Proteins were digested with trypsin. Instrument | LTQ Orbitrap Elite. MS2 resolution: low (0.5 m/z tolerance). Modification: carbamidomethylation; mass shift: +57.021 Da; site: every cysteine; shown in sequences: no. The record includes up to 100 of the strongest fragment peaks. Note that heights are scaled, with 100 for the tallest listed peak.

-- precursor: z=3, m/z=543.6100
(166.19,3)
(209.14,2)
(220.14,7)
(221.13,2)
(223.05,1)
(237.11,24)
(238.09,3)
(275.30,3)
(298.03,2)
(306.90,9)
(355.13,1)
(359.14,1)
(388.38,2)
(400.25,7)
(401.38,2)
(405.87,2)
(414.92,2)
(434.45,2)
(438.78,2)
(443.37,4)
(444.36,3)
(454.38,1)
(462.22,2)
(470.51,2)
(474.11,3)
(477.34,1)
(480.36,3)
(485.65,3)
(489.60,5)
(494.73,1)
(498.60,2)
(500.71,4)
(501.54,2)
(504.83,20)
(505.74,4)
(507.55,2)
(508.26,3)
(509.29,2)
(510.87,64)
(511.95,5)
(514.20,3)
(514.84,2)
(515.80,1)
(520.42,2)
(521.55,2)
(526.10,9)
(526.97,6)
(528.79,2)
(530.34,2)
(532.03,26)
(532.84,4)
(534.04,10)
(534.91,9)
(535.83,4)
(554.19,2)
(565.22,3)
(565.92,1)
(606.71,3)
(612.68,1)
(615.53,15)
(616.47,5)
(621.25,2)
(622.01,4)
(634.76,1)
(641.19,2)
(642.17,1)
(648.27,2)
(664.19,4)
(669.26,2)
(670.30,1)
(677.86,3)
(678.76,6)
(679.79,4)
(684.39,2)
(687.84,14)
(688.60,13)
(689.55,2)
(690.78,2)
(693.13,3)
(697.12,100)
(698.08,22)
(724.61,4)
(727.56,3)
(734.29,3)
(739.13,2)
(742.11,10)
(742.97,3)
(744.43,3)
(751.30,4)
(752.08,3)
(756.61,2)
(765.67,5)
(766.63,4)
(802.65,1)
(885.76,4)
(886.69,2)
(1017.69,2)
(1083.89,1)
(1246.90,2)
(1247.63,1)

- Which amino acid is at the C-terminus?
  It is lysine (K).

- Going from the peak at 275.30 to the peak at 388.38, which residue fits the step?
  gap=113.08; residue=leucine or isoleucine (L/I); residue mass=113.08

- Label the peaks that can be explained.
  * 275.30 = y2 +KK
* 388.38 = y3 +L
* 306.90 = y5^2+ +SH
* 727.56 = y6 +D
* 615.53 = y11^2+
* 697.12 = y12^2+ +Y
* 510.87 = y13^3+ +H
* 237.11 = b2 +VH
* 400.25 = b3 +Y
* 744.43 = b6 +TGW
* 677.86 = b12^2+
* 742.11 = b13^2+ +K
* 687.84 = y12-H2O^2+
* 504.83 = y13-H2O^3+
* 209.14 = a2

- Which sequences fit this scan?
  VHYTGWGTDSHLKK
Confidence in the match: firm, 99%
Close rivals: none close

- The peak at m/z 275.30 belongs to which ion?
  The ion y2 gives the peak at m/z 275.30; it corresponds to the last 2 residues (KK), charge 1+.

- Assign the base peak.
  The signal at m/z 697.12 corresponds to y12^2+, namely the last 12 residues (YTGWGTDSHLKK), charge 2+.

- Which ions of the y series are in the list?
  y2, y3, y5, y6, y11, y12 and y13.

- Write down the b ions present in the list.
  b2, b3, b6, b12 and b13.